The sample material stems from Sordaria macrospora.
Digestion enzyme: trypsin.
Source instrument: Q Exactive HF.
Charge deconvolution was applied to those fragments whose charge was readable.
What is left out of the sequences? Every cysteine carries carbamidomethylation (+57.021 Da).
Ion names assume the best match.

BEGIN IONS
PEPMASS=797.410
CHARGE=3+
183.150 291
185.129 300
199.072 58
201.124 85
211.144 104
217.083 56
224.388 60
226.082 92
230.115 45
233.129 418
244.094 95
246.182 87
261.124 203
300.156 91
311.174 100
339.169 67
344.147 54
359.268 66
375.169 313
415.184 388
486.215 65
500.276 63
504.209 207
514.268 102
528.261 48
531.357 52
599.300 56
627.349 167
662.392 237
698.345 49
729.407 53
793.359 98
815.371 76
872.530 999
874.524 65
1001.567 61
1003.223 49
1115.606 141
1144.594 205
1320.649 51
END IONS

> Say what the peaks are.
y2 246.182, y3 359.268, y5 531.357, y6 662.392, y8 872.530, y9 1001.567, y10 1115.606, b2 185.129, b3 300.156, b4 415.184, b5 528.261, b6 599.300, b8 815.371, a5 500.276, internal-PI-28 183.150, internal-SE-18 199.072, internal-LS 201.124, internal-PI 211.144, internal-SE 217.083, internal-NE-18 226.082, internal-PY-28 233.129, internal-NE 244.094, internal-PY 261.124, internal-DDI 344.147, internal-PYN 375.169, internal-PYNE 504.209, internal-PIMTA 514.268

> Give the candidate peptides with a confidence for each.
LADDIASELSPYNEPIMTALVK (prob. 0.99)

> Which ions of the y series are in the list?
y2, y3, y5, y6, y8, y9 and y10.